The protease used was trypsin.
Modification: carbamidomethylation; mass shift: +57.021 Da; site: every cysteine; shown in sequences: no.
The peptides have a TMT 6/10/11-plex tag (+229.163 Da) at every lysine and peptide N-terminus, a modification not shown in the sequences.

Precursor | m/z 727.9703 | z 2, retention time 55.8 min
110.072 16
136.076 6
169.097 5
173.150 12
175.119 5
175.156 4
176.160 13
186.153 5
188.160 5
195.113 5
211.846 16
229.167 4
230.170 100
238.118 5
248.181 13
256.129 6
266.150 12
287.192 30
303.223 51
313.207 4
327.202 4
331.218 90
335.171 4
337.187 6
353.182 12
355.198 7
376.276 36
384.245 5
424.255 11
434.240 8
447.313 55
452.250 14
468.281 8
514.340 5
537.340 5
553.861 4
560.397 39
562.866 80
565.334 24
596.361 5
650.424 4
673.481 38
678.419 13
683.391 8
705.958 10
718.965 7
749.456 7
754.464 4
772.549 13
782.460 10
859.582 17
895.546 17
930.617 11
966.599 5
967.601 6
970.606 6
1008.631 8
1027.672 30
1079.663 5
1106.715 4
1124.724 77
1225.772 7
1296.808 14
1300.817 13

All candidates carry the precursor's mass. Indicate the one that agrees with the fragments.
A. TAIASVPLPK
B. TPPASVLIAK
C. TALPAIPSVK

B

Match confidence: confident
Peak identities: tag ion = 230.170, b1 = 331.218, y9^2+ = 562.866, y9 = 1124.724, y2 = 447.313, a1 = 303.223, y3 = 560.397, y4 = 673.481, y1 = 376.276, y8 = 1027.672, int. PPASVL = 565.334, y6 = 859.582, b7 = 895.546, int. PPASV = 452.250, y5 = 772.549, int. PPAS = 353.182, int. PPA = 266.150, y7 = 930.617, b6 = 782.460, int. PASVL = 468.281, b5 = 683.391, b8 = 1008.631, parent-H2O^2+ = 718.965, int. PASV = 355.198, int. PAS = 256.129, int. PA = 169.097, int. PP = 195.113, b4 = 596.361, int. PAS-H2O = 238.118, y8^2+ = 514.340, b9 = 1079.663, a6 = 754.464, y9-H2O = 1106.715, y9-H2O^2+ = 553.861